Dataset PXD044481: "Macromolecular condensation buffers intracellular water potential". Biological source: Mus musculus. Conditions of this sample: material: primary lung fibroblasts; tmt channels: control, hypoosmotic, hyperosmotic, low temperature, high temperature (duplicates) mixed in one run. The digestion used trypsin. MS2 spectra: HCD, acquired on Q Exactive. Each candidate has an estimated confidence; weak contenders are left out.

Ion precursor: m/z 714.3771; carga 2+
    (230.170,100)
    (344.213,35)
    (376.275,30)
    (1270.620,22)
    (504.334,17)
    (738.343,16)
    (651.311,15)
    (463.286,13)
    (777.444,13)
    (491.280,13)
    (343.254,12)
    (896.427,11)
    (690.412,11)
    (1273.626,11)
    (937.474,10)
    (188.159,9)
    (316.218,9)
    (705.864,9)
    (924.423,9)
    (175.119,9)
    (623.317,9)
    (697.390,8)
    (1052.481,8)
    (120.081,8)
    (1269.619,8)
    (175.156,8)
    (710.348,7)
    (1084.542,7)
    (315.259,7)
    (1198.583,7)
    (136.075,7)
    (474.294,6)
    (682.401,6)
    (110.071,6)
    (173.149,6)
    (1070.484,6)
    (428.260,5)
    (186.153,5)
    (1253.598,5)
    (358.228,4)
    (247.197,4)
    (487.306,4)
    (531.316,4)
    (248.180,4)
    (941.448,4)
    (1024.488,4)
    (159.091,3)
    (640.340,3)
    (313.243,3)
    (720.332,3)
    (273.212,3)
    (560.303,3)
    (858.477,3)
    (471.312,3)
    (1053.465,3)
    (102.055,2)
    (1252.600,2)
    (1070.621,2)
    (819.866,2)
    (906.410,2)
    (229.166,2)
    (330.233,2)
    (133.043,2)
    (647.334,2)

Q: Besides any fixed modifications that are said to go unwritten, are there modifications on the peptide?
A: Yes, modified as follows: a TMT 6/10/11-plex tag on the N-terminus, carbamidomethylation on C3 and a TMT 6/10/11-plex tag on K7.

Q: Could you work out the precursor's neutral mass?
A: M = (m/z − 1.00728) × 2 = 1426.740 Da.

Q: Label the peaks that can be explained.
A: {"376.275": "y1", "504.334": "y2", "690.412": "y3", "777.444": "y4", "937.474": "y5", "1084.542": "y6", "344.213": "b1", "491.280": "b2", "651.311": "b3", "738.343": "b4", "924.423": "b5", "1052.481": "b6", "487.306": "y2-NH3", "720.332": "b4-H2O", "906.410": "b5-H2O", "316.218": "a1", "463.286": "a2", "623.317": "a3", "710.348": "a4", "896.427": "a5", "1024.488": "a6", "705.864": "precursor-NH3 2+", "120.081": "Imm-F", "133.043": "Imm-C(cam)", "159.091": "Imm-W", "230.170": "intact tag"}

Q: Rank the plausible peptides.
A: (+229.16)-NFC(+57.02)SWQK(+229.16)
Probability correct: 0.99

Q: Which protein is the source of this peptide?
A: A disintegrin and metalloproteinase with thrombospondin motifs 1 (Adamts1, P97857), residues 332 to 338.